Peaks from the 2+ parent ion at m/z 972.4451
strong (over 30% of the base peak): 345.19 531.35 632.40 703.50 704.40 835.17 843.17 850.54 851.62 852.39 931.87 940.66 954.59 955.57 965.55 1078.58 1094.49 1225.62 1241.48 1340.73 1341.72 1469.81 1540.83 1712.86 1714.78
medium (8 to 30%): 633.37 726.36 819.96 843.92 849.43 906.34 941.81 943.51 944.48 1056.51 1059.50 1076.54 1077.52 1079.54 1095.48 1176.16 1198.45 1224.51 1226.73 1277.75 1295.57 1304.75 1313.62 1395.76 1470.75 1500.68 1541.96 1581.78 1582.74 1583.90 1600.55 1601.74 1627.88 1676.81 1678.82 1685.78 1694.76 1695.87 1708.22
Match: C[Carbamidomethyl]VGSAEDM[Oxidation]IDFATSVLGR
ID confidence: 99%
Mods: carbamidomethylation on C1 and oxidation on M8; Chemical formula: C80H130N22O30S2; Share of listed intensity explained: 61%; Backbone bonds with an ion: 15 of 17
Fragment assignments:
345.19  y3+
531.35  y5+
632.40  y6+
633.37  y6+ isotope
703.50  y7+
704.40  y7+ isotope
726.36  y13-H2O++
843.17  y16++
850.54  y8+
851.62  y8+ isotope
965.55  y9+
1076.54  b10-H2O+
1078.58  y10+
1079.54  y10+ isotope
1094.49  b10+
1095.48  b10+ isotope
1225.62  y11+
1226.73  y11+ isotope
1241.48  b11+
1340.73  y12+
1341.72  y12+ isotope
1469.81  y13+
1470.75  y13+ isotope
1500.68  b14+
1540.83  y14+
1541.96  y14+ isotope
1581.78  b15-H2O+
1582.74  b15-H2O+ isotope
1627.88  y15+
1694.76  b16-H2O+
1695.87  b16-H2O+ isotope
1712.86  b16+

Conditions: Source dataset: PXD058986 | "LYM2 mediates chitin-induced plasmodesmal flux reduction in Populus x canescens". The sample was sourced from Populus tremula x Populus alba. Experimental condition: strain: INRA 717-1B4; material: leaf; extract: chitin bead affinity pull-down, SDS-PAGE gel slice in-gel tryptic digest. Proteins were digested with trypsin. Source instrument: LTQ Orbitrap Velos. Expect fragment mass errors of up to 0.5 m/z.